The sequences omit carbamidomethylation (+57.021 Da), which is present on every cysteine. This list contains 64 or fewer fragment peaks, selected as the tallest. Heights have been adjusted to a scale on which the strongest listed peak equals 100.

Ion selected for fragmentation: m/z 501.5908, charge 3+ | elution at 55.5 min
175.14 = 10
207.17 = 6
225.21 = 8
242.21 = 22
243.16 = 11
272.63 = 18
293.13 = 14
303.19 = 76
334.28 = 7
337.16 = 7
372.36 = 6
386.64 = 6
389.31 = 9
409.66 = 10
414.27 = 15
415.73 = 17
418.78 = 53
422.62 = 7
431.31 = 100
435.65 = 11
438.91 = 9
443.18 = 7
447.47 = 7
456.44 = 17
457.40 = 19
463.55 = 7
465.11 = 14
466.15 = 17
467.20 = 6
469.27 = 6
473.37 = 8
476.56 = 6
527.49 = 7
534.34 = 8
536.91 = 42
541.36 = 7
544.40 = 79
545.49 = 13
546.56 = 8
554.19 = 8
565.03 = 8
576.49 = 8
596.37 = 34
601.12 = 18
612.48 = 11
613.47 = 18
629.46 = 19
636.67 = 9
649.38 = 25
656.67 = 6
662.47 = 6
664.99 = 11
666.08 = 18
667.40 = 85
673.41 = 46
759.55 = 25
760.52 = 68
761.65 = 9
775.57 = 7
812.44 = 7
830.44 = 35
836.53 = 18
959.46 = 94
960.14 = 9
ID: TAE[Dehydrated]AQLAYELQGAR
Confidence: 65%
Lower-ranked matches: T[Dehydrated]AEAQLAYELQGAR, 25%
Measured neutral mass: 1501.751 Da
Assigned peaks under the best match:
* 175.14 = y1
* 303.19 = y3
* 334.28 = b7++
* 414.27 = y4-NH3
* 415.73 = b8++
* 418.78 = y7++
* 431.31 = y4
* 466.15 = b5-NH3
* 467.20 = b5-NH3 isotope
* 536.91 = b10++
* 544.40 = y5
* 545.49 = y5 isotope
* 596.37 = b6
* 601.12 = b11++
* 629.46 = b12++
* 649.38 = b7-H2O
* 664.99 = b13++
* 666.08 = y12++
* 667.40 = b7
* 673.41 = y6
* 812.44 = b8-H2O
* 830.44 = b8
* 836.53 = y7
* 959.46 = b9

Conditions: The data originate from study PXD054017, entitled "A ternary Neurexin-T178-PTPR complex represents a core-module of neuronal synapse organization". Species listed for the study: Mus musculus and Rattus norvegicus. Proteolysis: trypsin. These are CID spectra. Expect fragment mass errors of up to 0.5 m/z.